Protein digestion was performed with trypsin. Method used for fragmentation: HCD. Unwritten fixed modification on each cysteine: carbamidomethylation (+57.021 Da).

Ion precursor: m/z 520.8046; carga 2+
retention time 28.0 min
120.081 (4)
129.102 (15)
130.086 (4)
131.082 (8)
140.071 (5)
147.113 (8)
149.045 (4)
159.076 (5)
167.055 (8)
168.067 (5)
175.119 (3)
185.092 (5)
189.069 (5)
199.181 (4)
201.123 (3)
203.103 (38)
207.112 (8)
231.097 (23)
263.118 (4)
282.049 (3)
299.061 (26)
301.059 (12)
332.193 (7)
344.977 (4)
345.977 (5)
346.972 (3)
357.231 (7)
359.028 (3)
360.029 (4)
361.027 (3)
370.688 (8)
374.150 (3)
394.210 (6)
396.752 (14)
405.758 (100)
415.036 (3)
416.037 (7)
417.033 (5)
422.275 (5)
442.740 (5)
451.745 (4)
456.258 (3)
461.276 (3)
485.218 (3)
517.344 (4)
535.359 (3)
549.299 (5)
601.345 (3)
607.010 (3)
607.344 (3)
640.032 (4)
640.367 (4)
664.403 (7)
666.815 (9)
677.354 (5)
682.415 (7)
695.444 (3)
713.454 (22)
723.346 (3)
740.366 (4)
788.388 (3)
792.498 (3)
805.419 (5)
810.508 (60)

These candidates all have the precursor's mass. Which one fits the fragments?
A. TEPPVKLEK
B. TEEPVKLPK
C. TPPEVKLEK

TEPPVKLEK, listed as A.

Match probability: 0.95
What each peak is: {"y1": 147.113, "y6": 713.454, "y6++": 357.231, "y7": 810.508, "y7++": 405.758, "b2": 231.097, "y1-H2O": 129.102, "y1-NH3": 130.086, "y6-H2O": 695.444, "y7-H2O": 792.498, "y7-H2O++": 396.752, "y8-H2O++": 461.276, "a2": 203.103, "int. PPVK": 422.275, "int. PPVKL": 535.359, "int. PPVKLE": 664.403}